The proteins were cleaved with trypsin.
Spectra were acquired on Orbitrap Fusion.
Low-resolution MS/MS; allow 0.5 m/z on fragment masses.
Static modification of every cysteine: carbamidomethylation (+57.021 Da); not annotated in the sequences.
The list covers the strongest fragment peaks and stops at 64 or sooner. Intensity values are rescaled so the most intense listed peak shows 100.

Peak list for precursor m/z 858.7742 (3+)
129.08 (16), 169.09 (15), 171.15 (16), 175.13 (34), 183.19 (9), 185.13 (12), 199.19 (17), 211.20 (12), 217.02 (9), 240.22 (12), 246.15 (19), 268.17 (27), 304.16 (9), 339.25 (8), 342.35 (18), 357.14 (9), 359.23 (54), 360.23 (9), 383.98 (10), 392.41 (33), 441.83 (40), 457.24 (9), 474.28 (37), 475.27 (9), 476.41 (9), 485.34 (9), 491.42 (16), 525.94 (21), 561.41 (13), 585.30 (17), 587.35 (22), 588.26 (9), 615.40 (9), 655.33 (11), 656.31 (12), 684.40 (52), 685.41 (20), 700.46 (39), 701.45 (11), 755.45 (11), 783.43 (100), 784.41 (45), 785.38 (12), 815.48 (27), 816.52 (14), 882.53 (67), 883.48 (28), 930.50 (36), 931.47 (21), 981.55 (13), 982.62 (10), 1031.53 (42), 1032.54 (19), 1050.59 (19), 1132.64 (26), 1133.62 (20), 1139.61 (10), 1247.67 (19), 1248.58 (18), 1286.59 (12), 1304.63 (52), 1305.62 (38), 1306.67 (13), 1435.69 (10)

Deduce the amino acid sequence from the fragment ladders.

The precursor is at m/z 858.7742, its charge is 3+, and its neutral mass is 2573.301 Da.

Starting from water plus a proton (19.018), the y series reads from the C-terminus:
y1 175.13: +156.11 = R
y2 246.15: +71.02 = A
y3 359.23: +113.08 = L/I
y4 474.28: +115.05 = D
y5 587.35: +113.07 = L/I
y6 700.46: +113.11 = L/I
y7 815.48: +115.02 = D
y8 930.50: +115.02 = D
y9 1031.53: +101.03 = T
y10 1132.64: +101.11 = T
y11 1247.67: +115.03 = D
y12 1304.63: +56.96 = G
y13 1435.69: +131.06 = M
Gap from the last y ion to MH+: 1138.62 = a gap, left open

b ions in order from the N-terminus, measured from a proton (1.007):
b? 585.30: +584.29 = a gap, left open
b? 684.40: +99.10 = V
b? 783.43: +99.03 = V
b? 882.53: +99.10 = V
b? 981.55: +99.02 = V
b? 1139.61: +158.06 = possibly A + S, or G + T

Result: <584.29>VVVV<158.06>MGDTTDDLLDLAR, incomplete where a mass is shown. Mass does not tell L from I, so L stands for either.

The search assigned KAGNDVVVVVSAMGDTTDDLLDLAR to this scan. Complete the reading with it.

584.29 = KAGNDV (calculated 584.292)
158.06 = SA (calculated 158.069)
The whole peptide comes to 2573.301 Da, against 2573.301 measured.

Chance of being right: 0.99
Ion assignments:
ion	m/z
b3++	129.08
y1	175.13
b2-NH3	183.19
b3-NH3	240.22
y2	246.15
y3	359.23
y3 isotope	360.23
b8++	392.41
b9++	441.83
y4-NH3	457.24
y4	474.28
y4 isotope	475.27
b10++	491.42
b12-H2O++	561.41
b6	585.30
y5	587.35
y5 isotope	588.26
b14-H2O++	655.33
b7	684.40
b7 isotope	685.41
y6	700.46
y6 isotope	701.45
a8	755.45
b8	783.43
b8 isotope	784.41
y7	815.48
y7 isotope	816.52
b9	882.53
b9 isotope	883.48
y8	930.50
y8 isotope	931.47
b10	981.55
b10 isotope	982.62
y9	1031.53
y9 isotope	1032.54
b11-H2O	1050.59
y10	1132.64
y10 isotope	1133.62
b12	1139.61
y11	1247.67
y11 isotope	1248.58
y12-H2O	1286.59
y12	1304.63
y12 isotope	1305.62
y13	1435.69